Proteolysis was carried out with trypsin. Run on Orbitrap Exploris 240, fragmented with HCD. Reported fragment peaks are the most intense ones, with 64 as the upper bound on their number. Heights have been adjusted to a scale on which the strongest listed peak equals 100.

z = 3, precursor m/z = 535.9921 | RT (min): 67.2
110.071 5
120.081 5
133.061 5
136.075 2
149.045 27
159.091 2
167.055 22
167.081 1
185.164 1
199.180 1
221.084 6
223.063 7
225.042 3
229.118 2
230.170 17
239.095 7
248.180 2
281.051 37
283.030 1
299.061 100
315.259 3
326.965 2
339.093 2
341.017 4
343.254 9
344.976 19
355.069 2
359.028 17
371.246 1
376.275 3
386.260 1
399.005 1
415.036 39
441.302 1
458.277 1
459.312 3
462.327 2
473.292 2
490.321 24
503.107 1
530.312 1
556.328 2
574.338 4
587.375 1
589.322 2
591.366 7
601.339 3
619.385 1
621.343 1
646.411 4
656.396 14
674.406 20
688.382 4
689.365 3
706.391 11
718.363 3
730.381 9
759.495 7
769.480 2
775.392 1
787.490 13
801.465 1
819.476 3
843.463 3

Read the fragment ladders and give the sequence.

Precursor m/z = 535.9921, charge = 3+, neutral mass = 1604.954 Da.

In the y series, reading runs from the C-terminus and begins at water plus a proton (19.018):
y1 133.061: +114.043 = N
y3 591.366: +458.305 = possibly K(+229.16) + T (order not shown)
y4 706.391: +115.025 = D
y5 819.476: +113.085 = L/I
Difference between MH+ and the last y ion: 786.49 = a stretch of undetermined residues

b ions, from the N-terminus, starting at a proton (1.007):
b1 343.254: +342.247 = L/I with the terminal +229.16
b2 490.321: +147.067 = F
b3 587.375: +97.054 = P
b4 674.406: +87.031 = S
b5 787.490: +113.084 = L/I

These steps get as far as (tmt)-LFPSLLD(458.305 Da)N, leaving the gaps open. Each L may be isoleucine.

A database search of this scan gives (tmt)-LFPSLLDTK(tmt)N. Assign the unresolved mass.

TK(tmt) weighs 458.306, for the gap of 458.305.
Total: 1604.954 Da calculated, 1604.954 Da from the precursor.

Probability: 0.99
Fragment assignments: 133.06 y1, 591.37 y3, 706.39 y4, 819.48 y5, 343.25 b1, 490.32 b2, 587.38 b3, 674.41 b4, 787.49 b5, 473.29 y2-NH3, 574.34 y3-NH3, 688.38 y4-H2O, 689.37 y4-NH3, 801.47 y5-H2O, 656.40 b4-H2O, 769.48 b5-H2O, 315.26 a1, 462.33 a2, 646.41 a4, 759.50 a5, 530.31 prec-NH3+++, 120.08 imm. F, 230.17 cleaved tag